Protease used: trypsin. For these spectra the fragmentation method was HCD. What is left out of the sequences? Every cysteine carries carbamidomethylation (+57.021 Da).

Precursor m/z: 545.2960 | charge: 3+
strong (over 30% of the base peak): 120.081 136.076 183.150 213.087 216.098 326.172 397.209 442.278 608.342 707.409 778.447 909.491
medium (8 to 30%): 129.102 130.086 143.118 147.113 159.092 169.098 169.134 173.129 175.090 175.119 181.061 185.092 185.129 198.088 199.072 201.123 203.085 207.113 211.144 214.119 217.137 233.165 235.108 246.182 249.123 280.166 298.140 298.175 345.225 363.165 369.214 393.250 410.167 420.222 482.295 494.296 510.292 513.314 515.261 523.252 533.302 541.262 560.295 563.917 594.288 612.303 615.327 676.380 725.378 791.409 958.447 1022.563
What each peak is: 120.081: immonium F, 129.102: y1-H2O+, 130.086: y1-NH3+, 147.113: y1+, 175.090: int(MA-CO), 185.092: int(PD-CO), 185.129: int(LA), 198.088: b2-H2O+, 199.072: b2-NH3+, 203.085: int(MA), 213.087: int(PD), 214.119: int(VN), 216.098: b2+, 246.182: y2+, 249.123: int(TF), 326.172: int(PDL), 363.165: int(NTF), 393.250: y3+, 397.209: int(PDLA), 410.167: b4-H2O+, 494.296: y4+, 510.292: int(PDLAI), 523.252: b5-H2O+, 541.262: b5+, 594.288: b6-H2O+, 608.342: y5+, 612.303: b6+, 707.409: y6+, 725.378: b7+, 778.447: y7+, 909.491: y8+, 1022.563: y9+
Possible sequences:
1. SQPDLAIMAVNTFVK 0.99
Modified residues: none
Molecular formula: C73H120N18O22S
Precursor mass error: +7.1 ppm
Matched intensity: 62%
Bonds covered: 11 of 14
Measured neutral mass: 1632.866 Da
Order taken from the database: S1-Q2, P3-L5